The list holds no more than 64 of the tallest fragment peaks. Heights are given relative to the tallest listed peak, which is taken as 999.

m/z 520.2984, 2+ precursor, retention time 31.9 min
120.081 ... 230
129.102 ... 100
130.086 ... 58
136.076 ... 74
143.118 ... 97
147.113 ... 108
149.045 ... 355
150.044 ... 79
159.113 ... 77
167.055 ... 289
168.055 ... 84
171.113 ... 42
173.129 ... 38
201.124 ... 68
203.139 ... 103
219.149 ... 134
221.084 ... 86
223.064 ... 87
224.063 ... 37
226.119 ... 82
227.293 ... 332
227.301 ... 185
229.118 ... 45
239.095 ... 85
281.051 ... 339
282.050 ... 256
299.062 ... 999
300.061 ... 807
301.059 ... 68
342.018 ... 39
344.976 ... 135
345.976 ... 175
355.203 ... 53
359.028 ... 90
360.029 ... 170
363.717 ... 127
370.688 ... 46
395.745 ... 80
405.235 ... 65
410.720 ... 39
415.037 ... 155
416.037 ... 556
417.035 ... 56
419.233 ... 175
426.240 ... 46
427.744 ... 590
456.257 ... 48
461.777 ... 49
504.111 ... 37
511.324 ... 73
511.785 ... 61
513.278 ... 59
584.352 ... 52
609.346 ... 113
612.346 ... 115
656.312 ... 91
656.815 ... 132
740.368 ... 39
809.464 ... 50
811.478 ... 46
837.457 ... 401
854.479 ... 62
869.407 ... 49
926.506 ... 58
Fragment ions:
203.139,y2
811.478,y7
926.506,y8
229.118,b2
513.278,b4
612.346,b5
355.203,b6^2+
837.457,b7
419.233,b7^2+
410.720,b7-NH3^2+
201.124,a2
584.352,a5
809.464,a7
511.785,p-NH3^2+
Best match: LDQRVPQIA, 85%
Modifications: none; Theoretical neutral mass: 1038.5822 Da; Error: +0.1 ppm; Bond coverage: 6 of 8; Source protein: Collagen alpha-3(VI) chain (COL6A3, P12111); Position in protein: 1739-1747; Measured neutral mass: 1038.582 Da; Peptide ends: one end was not made by the enzyme; Stretches of unproven order: Q3-R4, I8-A9

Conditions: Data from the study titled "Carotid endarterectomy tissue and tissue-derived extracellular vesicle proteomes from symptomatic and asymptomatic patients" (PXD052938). organism=Homo sapiens. Protein cleavage by trypsin. MS instrument: Orbitrap Exploris 480 | fragmentation: HCD.